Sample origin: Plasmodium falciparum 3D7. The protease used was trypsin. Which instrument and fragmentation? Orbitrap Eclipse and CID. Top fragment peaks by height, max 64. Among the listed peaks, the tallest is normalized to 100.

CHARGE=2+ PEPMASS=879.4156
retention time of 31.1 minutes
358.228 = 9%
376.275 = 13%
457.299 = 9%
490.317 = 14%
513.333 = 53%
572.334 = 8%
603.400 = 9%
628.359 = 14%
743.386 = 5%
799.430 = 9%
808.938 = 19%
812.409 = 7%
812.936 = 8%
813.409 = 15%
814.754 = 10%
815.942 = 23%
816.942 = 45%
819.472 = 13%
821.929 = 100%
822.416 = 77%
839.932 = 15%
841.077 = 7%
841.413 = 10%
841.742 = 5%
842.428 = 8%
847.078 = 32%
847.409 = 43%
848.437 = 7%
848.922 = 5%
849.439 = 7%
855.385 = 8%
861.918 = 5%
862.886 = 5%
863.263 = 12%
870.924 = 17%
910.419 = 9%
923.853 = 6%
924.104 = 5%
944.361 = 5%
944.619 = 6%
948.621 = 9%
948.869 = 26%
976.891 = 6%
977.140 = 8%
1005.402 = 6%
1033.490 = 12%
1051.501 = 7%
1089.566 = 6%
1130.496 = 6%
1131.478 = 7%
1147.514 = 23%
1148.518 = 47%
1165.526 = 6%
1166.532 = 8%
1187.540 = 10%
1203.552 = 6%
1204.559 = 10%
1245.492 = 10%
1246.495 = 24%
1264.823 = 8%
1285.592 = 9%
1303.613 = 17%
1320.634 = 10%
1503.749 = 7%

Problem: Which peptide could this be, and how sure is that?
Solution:
#1 (tmt)-QVYNNS(ph)DDHK(tmt) (99%)

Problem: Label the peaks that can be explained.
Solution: 376.275 (y1), 513.333 (y2), 628.359 (y3), 743.386 (y4), 358.228 (b1), 457.299 (b2), 848.437 (b5), 1245.492 (b8), 812.409 (y5-H3PO4), 1203.552 (y8-H3PO4), 1147.514 (b8-H3PO4)